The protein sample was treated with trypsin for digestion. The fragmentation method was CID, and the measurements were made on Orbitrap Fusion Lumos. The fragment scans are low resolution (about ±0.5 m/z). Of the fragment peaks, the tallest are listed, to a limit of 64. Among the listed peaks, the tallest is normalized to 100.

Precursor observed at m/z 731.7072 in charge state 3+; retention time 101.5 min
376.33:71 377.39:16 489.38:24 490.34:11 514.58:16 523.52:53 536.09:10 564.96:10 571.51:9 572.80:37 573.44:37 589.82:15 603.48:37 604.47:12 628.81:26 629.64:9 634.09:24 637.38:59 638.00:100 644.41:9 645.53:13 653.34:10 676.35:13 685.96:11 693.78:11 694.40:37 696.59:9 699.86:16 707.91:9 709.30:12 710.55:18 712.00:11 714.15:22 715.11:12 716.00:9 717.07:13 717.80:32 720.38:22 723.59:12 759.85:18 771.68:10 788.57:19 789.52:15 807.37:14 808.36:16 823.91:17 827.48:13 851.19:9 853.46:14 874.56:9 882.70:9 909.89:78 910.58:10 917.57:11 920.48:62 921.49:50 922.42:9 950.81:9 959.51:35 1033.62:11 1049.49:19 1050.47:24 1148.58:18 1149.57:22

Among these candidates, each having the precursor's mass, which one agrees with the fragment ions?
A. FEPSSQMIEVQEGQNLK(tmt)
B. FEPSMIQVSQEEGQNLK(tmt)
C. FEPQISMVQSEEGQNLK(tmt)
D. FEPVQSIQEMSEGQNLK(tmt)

Option A. The b and y ions that match come to 17 for A, 7 for B, 8 for C and 7 for D.

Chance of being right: 99%
Peaks accounted for:
y1+ 376.33
y1+ M+1 377.39
y2+ 489.38
y2+ M+1 490.34
y7++ 523.52
y8++ 572.80
y3+ 603.48
y3+ M+1 604.47
y9++ 637.38
b6+ 676.35
y5+ 788.57
b7+ 807.37
b16++ 909.89
y14++ 910.58
y6+ 917.57
b8+ 920.48
b9+ 1049.49
b10+ 1148.58